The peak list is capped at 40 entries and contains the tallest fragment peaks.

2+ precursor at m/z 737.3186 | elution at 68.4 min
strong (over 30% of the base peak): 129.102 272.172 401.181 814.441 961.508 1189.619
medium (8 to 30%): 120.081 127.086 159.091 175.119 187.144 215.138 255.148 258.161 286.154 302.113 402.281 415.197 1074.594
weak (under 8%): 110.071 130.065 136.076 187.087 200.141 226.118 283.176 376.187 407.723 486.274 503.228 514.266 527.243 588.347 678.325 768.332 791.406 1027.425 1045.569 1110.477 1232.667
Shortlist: {"WLM[Oxidation]MQSYMDPR": "80%", "WLMM[Oxidation]QSYMDPR": "5%"}
Localization is not certain.
Measured neutral mass: 1472.623 Da
Identified fragments for the first candidate: 136.076 = Imm-Y; 159.091 = Imm-W; 175.119 = y_1; 255.148 = y_2-17; 272.172 = y_2; 768.332 = y_6; 1027.425 = y_8; 1110.477 = y_9-64
Looks chimeric with: VWDLFPEADKVR/2 at m/z 737.89, with 286.154 = b_2; 401.181 = b_3; 402.281 = y_3; 514.266 = b_4; 588.347 = y_5; 814.441 = y_7; 961.508 = y_8; 1074.594 = y_9; 1189.619 = y_10

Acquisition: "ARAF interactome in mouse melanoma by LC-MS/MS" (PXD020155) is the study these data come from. In terms of species, the sample is from Mus musculus. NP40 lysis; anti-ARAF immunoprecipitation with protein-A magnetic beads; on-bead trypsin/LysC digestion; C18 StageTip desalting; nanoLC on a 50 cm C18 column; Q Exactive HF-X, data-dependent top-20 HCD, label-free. Conditions of this sample: strain: NRAS-mutated mouse melanoma cells; material: cultured melanoma cells; medium: HAM F-12 with 10% fetal bovine serum; extract: anti-ARAF immunoprecipitation, on-bead tryptic digest. Digestion of the proteins employed trypsin. Fragment spectra were generated by HCD and measured on Q Exactive HF-X.